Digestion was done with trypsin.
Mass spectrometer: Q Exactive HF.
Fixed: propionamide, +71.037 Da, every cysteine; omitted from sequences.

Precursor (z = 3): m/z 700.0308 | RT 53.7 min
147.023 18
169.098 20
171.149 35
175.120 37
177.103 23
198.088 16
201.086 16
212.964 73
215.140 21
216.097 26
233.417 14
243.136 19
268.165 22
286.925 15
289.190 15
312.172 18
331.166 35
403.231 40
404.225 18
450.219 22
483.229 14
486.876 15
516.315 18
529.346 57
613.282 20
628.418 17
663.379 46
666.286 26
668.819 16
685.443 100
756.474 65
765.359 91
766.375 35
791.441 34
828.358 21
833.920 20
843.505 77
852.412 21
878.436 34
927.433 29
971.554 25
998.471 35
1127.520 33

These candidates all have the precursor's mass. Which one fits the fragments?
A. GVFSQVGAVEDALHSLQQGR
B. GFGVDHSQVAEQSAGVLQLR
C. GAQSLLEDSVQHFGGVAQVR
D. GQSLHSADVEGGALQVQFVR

Answer: B

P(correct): 99%
Ions assigned:
685.443 y6
843.505 y8
756.474 y7
529.346 y4
175.120 y1
998.471 b10
1127.520 b11
927.433 b9
216.097 internal-SAG
971.554 y9
177.103 a2
828.358 b8
613.282 b6
628.418 y5
198.088 internal-SAG-H2O